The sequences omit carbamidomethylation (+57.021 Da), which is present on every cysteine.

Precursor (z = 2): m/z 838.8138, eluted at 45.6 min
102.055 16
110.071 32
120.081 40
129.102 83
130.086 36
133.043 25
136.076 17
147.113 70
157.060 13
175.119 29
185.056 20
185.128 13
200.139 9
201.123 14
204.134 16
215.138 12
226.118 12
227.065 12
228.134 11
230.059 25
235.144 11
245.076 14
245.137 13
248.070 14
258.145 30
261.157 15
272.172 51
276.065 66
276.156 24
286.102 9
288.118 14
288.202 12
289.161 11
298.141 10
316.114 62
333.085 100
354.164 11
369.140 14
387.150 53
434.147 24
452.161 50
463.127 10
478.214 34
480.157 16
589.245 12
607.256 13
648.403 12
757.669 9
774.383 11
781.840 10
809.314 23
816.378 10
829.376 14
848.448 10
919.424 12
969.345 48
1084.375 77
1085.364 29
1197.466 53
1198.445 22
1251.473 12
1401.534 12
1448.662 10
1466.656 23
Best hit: CDGFLDCSDESDEK
Estimated confidence: very likely
Modifications: only the fixed ones; Intensity explained: 55%; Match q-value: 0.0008; From protein: Sortilin-related receptor (SORL1, Q92673); Protein positions: 1534-1547; Taxon: Homo sapiens; Measured neutral mass: 1675.613 Da; Order taken from the database: C1-D2, S8-D9, S11-D12
Labelled peaks:
333.085	b3+
129.102	y1-H2O+
1084.375	y9+
147.113	y1+
276.065	b2+
1197.466	y10+
452.161	a4+
969.345	y8+
120.081	imm(F)
130.086	y1-NH3+
478.214	y4+
258.145	y2-H2O+
133.043	a1+
276.156	y2+
809.314	y7+
102.055	imm(E)
480.157	b4+
261.157	internal FL
245.076	internal DE
248.070	a2+
607.256	y5+
227.065	internal DE-H2O
589.245	y5-H2O+
1401.534	y12+

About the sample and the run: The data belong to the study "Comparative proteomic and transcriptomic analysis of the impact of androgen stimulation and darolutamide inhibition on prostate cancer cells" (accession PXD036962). Sample organism: Homo sapiens. Sample conditions: strain: VCaP; material: prostate cancer cell line. The sample was digested using trypsin. Instrument: Q Exactive Plus; fragmentation: HCD.